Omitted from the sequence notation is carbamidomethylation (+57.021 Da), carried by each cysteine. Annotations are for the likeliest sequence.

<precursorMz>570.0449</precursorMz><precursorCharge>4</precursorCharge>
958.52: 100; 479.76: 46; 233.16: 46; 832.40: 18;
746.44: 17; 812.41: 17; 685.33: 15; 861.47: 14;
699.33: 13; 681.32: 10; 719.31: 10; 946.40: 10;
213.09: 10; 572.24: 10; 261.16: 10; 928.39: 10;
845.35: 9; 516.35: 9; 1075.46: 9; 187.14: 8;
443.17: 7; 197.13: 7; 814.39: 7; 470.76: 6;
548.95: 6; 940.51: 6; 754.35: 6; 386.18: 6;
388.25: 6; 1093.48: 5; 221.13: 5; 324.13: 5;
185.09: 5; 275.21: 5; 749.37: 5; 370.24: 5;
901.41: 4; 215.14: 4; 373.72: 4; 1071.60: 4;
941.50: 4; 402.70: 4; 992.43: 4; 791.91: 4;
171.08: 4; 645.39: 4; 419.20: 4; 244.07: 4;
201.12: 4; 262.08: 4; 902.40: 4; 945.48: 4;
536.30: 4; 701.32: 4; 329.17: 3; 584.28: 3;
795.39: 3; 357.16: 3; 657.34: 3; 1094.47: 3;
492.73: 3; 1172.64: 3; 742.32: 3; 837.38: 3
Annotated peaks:
- int PD-CO, 185.09
- int TL-CO, 187.14
- int TL-H2O, 197.13
- int PD, 213.09
- int TL, 215.14
- a2, 233.16
- int CT-H2O, 244.07
- b2, 261.16
- int CT, 262.08
- int HAD, 324.13
- y3-H2O, 370.24
- y6²⁺, 373.72
- int TFH, 386.18
- y3, 388.25
- int PDTE, 443.17
- y8-H2O²⁺, 470.76
- y8²⁺, 479.76
- y4, 516.35
- y9²⁺, 536.30
- y5, 645.39
- int PDTEKQ, 699.33
- y6, 746.44
- b7-H2O, 814.39
- b7, 832.40
- y7, 861.47
- y8-H2O, 940.51
- y8-NH3, 941.50
- b8, 945.48
- y8, 958.52
- y9, 1071.60
- y10, 1172.64
What it could be:
- LFTFHADICTLPDTEKQIK (confidence 0.99)
Modifications: only the fixed ones; Formula: C103H161N25O31S; Theoretical neutral mass: 2276.1511 Da; Matched intensity: 66%; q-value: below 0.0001; Order taken from the database: L1-F2, T3-D7, Q17-K19

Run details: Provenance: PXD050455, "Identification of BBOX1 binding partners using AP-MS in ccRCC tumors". The sample material stems from Homo sapiens. The sample: material: cell-derived xenograft tumor; extract: HA-agarose immunoprecipitate, tryptic digest. The proteins were cleaved with trypsin. Note that the data were acquired on Q Exactive HF with HCD fragmentation.